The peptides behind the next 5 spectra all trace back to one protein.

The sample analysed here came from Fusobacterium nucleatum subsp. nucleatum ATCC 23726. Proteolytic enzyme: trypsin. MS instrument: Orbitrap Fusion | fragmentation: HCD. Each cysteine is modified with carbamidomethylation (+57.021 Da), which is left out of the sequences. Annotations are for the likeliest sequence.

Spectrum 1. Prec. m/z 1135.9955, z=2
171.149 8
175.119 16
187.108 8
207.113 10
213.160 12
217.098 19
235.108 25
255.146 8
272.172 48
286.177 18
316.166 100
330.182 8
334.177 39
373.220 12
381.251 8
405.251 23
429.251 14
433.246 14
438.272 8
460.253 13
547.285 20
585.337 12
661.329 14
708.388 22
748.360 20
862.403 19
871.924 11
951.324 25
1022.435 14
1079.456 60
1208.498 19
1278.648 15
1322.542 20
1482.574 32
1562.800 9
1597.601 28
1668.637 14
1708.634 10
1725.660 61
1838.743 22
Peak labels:
175.119: y1
272.172: y2
373.220: y3
460.253: y4
547.285: y5
661.329: y6
748.360: y7
862.403: y8
1022.435: y9
1079.456: y10
1208.498: y11
1322.542: y12
1482.574: y13
1597.601: y14
1668.637: y15
1725.660: y16
1838.743: y17
235.108: b2
334.177: b3
433.246: b4
255.146: y2-NH3
1708.634: y16-NH3
217.098: b2-H2O
316.166: b3-H2O
585.337: b6-H2O
207.113: a2
405.251: a4
187.108: internal-SV
213.160: internal-VL
286.177: internal-SVV
Proposed peptides: {"FSVVLGADCNEGCNSNSSTPR": "99%"}

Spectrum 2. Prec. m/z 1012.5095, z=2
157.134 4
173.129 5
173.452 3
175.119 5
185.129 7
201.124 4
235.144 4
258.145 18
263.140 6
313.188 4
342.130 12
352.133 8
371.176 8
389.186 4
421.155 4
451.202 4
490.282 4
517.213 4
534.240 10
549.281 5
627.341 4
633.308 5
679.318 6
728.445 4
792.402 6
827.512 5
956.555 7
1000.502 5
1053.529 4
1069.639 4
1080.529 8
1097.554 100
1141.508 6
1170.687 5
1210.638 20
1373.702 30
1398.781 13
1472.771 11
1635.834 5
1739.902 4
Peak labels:
175.119: y1
490.282: y4
627.341: y5
1000.502: y9
1097.554: y10
549.281: y10^2+
1210.638: y11
1373.702: y12
1472.771: y13
1635.834: y14
201.124: b2
258.145: b3
389.186: b4
1080.529: y10-NH3
371.176: b4-H2O
534.240: b5-H2O
633.308: b6-H2O
173.129: a2
235.144: internal-YV-CO
263.140: internal-YV
352.133: internal-GMY
451.202: internal-GMYV
Proposed peptides: {"SIGMYVYLPGNTTHAIMR": "99%"}
Probably co-isolated: ALVPEDPMTIEVSAGIRPK, charge 2, m/z 1012.05; its peaks: b2 185.129, y7 728.445, y8 827.512, y9 956.555, y10 1069.639, y11 1170.687, y13 1398.781, y16 1739.902

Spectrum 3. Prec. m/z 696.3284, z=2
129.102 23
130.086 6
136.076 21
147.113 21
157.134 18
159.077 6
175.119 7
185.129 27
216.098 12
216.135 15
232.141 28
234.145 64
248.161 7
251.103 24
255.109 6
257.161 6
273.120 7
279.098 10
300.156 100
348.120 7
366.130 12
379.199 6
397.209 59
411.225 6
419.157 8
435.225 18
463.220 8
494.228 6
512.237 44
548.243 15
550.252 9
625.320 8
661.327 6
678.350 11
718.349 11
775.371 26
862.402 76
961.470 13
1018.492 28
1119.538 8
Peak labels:
175.119: y1
232.141: y2
548.243: y5
661.327: y6
718.349: y7
775.371: y8
862.402: y9
961.470: y10
1018.492: y11
1119.538: y12
159.077: b2
273.120: b3
255.109: b3-H2O
Proposed peptides: {"GTNTGVSGGISNDGR": "99%"}

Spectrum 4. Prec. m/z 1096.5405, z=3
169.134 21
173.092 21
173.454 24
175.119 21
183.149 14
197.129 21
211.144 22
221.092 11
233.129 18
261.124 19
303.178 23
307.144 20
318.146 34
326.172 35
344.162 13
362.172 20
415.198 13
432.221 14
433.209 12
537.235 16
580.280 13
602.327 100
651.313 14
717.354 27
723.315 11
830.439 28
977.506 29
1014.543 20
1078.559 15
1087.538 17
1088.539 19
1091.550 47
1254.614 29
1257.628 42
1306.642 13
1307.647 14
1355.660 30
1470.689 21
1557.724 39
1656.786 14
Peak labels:
175.119: y1
303.178: y2
432.221: y3
602.327: y5
717.354: y6
830.439: y7
977.506: y8
1091.550: y9
1254.614: y10
1355.660: y11
1470.689: y12
1557.724: y13
1656.786: y14
211.144: b2
1078.559: b10
1306.642: b12
415.198: y3-NH3
183.149: a2
169.134: internal-PV-CO
173.092: internal-TA
197.129: internal-PV
233.129: internal-PY-CO
261.124: internal-PY
326.172: internal-PVE
344.162: internal-PYT-H2O
362.172: internal-PYT
433.209: internal-PYTA
580.280: internal-PYTAF
651.313: internal-PYTAFA
1307.647: b12 13C
Proposed peptides: {"IPYTAFAGKEPMPVEVSDTYNFLDGLEQR": "99%"}

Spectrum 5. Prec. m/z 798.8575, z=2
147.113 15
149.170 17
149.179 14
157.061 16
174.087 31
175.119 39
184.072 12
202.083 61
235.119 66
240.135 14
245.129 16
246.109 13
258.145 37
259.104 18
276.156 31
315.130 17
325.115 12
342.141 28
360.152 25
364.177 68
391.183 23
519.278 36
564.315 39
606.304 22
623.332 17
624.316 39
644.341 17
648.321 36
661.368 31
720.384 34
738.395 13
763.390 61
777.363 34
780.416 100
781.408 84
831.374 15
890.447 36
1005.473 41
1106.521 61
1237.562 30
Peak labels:
147.113: y1
276.156: y2
391.183: y3
519.278: y4
648.321: y5
777.363: y6
890.447: y7
1005.473: y8
1106.521: y9
1237.562: y10
202.083: b2
259.104: b3
360.152: b4
258.145: y2-H2O
184.072: b2-H2O
342.141: b4-H2O
174.087: a2
246.109: internal-SGT
Proposed peptides: {"NSGTMTDIEEKDEK": "99%"}

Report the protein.
Fusobacterium outer membrane protein family (HMPREF0397_1154, D5RD69).